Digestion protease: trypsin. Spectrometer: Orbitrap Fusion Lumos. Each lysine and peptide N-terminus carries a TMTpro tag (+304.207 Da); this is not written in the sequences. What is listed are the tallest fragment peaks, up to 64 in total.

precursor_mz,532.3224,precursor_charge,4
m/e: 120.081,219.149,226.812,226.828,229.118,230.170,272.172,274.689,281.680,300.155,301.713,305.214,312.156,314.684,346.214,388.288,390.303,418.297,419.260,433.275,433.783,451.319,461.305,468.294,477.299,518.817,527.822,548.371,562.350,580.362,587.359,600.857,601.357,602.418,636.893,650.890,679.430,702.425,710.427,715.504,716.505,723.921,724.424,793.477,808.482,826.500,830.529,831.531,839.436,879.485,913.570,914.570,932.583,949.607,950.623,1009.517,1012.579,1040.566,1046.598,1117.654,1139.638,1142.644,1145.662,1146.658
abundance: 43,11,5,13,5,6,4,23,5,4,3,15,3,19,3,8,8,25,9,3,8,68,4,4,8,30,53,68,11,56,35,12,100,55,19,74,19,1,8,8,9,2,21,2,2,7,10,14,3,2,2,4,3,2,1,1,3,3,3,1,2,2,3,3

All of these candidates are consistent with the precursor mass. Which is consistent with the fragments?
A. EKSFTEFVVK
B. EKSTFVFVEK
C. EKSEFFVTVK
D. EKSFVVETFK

B, peptide EKSTFVFVEK. Compare the matched b and y ions: 4 for A, 10 for B, 3 for C and 3 for D.

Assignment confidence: firm
Labelled peaks: y1 +K = 451.319 | y2 +E = 580.362 | y3 +V = 679.430 | y4 +F = 826.500 | b2²⁺ +EK = 433.783 | b3²⁺ +S = 477.299 | b4²⁺ +T = 527.822 | b5²⁺ +F = 601.357 | b6²⁺ +V = 650.890 | b7²⁺ +F = 724.424 | y2-H2O = 562.350 | y2-H2O²⁺ = 281.680 | y4-H2O = 808.482 | b3-H2O²⁺ = 468.294 | b4-H2O²⁺ = 518.817 | int VE = 229.118 | int VFV = 346.214 | immonium F = 120.081 | tag ion = 305.214